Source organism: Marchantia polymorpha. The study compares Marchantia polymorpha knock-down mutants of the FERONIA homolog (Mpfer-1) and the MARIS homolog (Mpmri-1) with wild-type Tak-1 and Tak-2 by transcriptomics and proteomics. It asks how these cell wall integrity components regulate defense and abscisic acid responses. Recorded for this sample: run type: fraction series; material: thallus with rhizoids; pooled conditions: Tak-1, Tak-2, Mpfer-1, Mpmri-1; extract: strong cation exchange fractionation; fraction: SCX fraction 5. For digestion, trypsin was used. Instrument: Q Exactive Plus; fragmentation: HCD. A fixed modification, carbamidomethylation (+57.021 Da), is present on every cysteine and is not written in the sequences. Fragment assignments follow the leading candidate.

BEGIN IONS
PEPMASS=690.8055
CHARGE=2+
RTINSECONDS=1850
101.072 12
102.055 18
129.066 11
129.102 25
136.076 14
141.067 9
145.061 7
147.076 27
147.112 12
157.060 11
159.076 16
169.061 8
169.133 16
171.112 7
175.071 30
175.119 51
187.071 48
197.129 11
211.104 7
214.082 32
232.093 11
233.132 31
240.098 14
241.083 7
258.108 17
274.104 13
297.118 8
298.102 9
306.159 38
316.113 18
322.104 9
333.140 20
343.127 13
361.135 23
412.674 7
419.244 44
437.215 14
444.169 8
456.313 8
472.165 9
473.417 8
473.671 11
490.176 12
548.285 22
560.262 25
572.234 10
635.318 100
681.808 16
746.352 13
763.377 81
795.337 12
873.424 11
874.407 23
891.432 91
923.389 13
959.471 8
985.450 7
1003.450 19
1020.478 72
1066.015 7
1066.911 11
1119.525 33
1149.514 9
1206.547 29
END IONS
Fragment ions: 175.119 is y_1 +R; 306.159 is y_2 +M; 419.244 is y_3 +L; 548.285 is y_4 +E; 635.318 is y_5 +S; 763.377 is y_6 +Q; 891.432 is y_7 +Q; 1020.478 is y_8 +E; 1149.514 is y_9 +E; 1206.547 is y_10 +G; 175.071 is b_2 +SS; 232.093 is b_3 +G; 361.135 is b_4 +E; 490.176 is b_5 +E; 746.352 is y_6-NH3; 873.424 is y_7-H2O; 874.407 is y_7-NH3; 437.215 is y_7-H2O 2+; 1003.450 is y_8-NH3; 157.060 is b_2-H2O; 214.082 is b_3-H2O; 343.127 is b_4-H2O; 472.165 is b_5-H2O; 147.076 is a_2; 333.140 is a_4; 145.061 is int. SG; 159.076 is int. GE-CO; 169.061 is int. GE-H2O; 187.071 is int. GE; 240.098 is int. EQ-H2O; 258.108 is int. EQ; 274.104 is int. SGE; 298.102 is int. GEE-H2O; 316.113 is int. GEE; 444.169 is int. GEEQ; 101.072 is imm. Q; 102.055 is imm. E
Matches: {"SSGEEQQSELMR": "99%"}
Modifications: none | Molecular formula: C53H89N17O24S | Error: -1.6 ppm | Matched intensity: 74% | Backbone bonds with an ion: 10 of 11 | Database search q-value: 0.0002 | Protein: (S)-coclaurine N-methyltransferase (AXG93_4461s1590, A0A176WPY3) | Residues: 48-59 | Taxon: Marchantia polymorpha | Neutral mass: 1379.596 Da